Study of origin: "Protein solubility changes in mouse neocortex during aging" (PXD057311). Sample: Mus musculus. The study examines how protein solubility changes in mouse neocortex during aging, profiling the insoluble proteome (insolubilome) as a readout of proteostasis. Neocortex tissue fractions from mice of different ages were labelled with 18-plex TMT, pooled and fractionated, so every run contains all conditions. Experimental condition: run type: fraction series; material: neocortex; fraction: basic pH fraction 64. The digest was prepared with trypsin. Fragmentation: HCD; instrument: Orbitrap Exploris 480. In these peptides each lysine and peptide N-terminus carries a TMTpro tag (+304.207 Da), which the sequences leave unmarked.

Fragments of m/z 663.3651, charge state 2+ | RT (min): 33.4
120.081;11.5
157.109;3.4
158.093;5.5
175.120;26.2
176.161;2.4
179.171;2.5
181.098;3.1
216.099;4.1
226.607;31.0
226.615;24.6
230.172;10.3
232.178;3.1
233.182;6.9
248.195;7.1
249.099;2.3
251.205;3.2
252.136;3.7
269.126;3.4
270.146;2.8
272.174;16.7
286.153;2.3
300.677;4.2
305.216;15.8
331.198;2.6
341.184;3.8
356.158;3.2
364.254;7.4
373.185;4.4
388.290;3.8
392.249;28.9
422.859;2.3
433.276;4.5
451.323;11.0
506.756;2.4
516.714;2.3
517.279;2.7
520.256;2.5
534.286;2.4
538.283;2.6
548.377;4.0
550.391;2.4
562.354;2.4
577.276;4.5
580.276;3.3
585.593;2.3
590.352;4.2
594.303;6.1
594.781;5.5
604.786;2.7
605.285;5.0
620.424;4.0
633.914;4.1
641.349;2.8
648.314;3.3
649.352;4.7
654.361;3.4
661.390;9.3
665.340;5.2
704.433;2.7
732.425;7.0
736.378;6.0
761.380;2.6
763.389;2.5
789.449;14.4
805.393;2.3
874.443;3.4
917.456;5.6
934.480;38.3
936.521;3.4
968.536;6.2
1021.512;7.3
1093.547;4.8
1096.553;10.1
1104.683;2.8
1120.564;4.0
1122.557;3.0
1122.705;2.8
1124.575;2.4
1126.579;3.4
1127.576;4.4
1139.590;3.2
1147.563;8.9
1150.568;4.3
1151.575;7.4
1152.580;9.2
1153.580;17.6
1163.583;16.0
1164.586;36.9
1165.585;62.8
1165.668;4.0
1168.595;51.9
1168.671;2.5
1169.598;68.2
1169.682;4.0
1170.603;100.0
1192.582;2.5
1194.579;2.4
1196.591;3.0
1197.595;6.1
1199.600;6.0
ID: SPTAAGFSQR
Certainty: 99%
Formula: C51[13C]7H93N15[15N]2O18; Mass error: +7.3 ppm; Matched intensity: 25%; Cleavages seen: 7 of 9; Source protein: C-Jun-amino-terminal kinase-interacting protein 3 (Mapk8ip3, Q9ESN9); Taxon: Mus musculus; Measured neutral mass: 1324.716 Da
Identified fragments: 934.480 (y9), 392.249 (b1), 175.120 (y1), 305.216 (whole tag), 789.449 (b6), 120.081 (imm F), 661.390 (b4), 364.254 (a1), 732.425 (b5), 594.303 (y5), 736.378 (y7), 917.456 (y9-NH3), 158.093 (y1-NH3), 665.340 (y6), 577.276 (y5-NH3), 373.185 (y3-NH3), 590.352 (b3), 341.184 (internal PTAA), 252.136 (internal PTA-H2O), 157.109 (y1-H2O), 936.521 (b7), 654.361 (precursor-H2O^2+), 648.314 (y6-NH3), 270.146 (internal PTA), 704.433 (a5), 520.256 (y4-NH3), 562.354 (a3), 286.153 (y2-NH3)